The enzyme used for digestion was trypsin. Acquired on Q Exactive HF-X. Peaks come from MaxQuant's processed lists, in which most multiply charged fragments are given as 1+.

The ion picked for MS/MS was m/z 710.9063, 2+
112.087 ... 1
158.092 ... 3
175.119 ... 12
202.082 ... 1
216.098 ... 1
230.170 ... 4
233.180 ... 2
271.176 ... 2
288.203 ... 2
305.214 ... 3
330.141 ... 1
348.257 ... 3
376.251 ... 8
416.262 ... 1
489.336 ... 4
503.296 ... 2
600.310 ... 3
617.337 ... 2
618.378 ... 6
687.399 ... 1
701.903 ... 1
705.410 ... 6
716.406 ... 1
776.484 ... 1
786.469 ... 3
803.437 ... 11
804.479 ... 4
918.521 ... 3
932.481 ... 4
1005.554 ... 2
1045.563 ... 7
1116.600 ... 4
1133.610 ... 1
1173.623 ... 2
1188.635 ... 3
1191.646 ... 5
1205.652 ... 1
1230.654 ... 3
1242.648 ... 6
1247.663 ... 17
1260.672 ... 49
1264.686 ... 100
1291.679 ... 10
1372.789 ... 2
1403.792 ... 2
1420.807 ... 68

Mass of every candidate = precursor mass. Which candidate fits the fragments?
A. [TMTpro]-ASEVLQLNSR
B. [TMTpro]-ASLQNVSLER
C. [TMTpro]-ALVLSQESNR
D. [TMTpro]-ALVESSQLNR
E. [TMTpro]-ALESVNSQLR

Option E, [TMTpro]-ALESVNSQLR. Matches among the b and y ions: 5 for A, 3 for B, 5 for C, 7 for D and 17 for E.

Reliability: 0.99
Assignments: parent+ 1420.807; y1+ 175.119; y7+ 803.437; b1+ 376.251; y9+ 1045.563; b4+ 705.410; b3+ 618.378; y8+ 932.481; b5+ 804.479; b2+ 489.336; cleaved tag 305.214; b5-H2O+ 786.469; a1+ 348.257; b6+ 918.521; y5-NH3+ 600.310; y1-NH3+ 158.092; y2-NH3+ 271.176; y4+ 503.296; y2+ 288.203; y5+ 617.337; b7+ 1005.554; b8+ 1133.610; y6+ 716.406; parent-H2O++ 701.903; y3+ 416.262; Imm-R-NH3 112.087; a5+ 776.484; b4-H2O+ 687.399; int(NSQ) 330.141